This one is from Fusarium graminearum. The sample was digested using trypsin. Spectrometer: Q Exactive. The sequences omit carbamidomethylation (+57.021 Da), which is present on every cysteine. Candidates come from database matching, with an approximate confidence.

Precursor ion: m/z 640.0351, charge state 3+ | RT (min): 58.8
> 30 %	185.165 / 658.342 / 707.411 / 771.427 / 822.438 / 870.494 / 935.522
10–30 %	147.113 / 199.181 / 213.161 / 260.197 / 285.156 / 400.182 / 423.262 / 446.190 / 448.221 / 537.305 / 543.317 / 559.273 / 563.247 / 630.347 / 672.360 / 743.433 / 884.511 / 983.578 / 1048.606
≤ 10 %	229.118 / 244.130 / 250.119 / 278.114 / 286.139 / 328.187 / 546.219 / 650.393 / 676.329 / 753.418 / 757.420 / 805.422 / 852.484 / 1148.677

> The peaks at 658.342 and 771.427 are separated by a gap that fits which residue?
Gap of 113.085 observed, consistent with residue mass 113.084 for leucine or isoleucine (L/I).

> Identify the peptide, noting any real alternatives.
1. VLSDKDIVILDGLNYIK | almost certain, 99%

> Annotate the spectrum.
y1+: 147.113
a2+: 185.165
b2+: 213.161
DI internal: 229.118
DK internal: 244.130
NY-CO internal: 250.119
y2+: 260.197
NY internal: 278.114
GLN internal: 285.156
LDG internal: 286.139
DIV internal: 328.187
DGLN internal: 400.182
y3+: 423.262
SDKD internal: 446.190
GLNY internal: 448.221
y4+: 537.305
b5+: 543.317
a6+: 630.347
y5+: 650.393
b6+: 658.342
y6+: 707.411
y13-H2O++: 743.433
b7-H2O+: 753.418
b7+: 771.427
y7+: 822.438
b8-H2O+: 852.484
b8+: 870.494
y8+: 935.522
b9+: 983.578
y9+: 1048.606

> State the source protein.
Uncharacterized protein (FUG_LOCUS407377, A0A4U9EZ64, Gibberella zeae), residues 83 to 99.

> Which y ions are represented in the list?
y1, y2, y3, y4, y5, y6, y7, y8 and y9.

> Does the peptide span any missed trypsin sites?
After K5; 1 in total.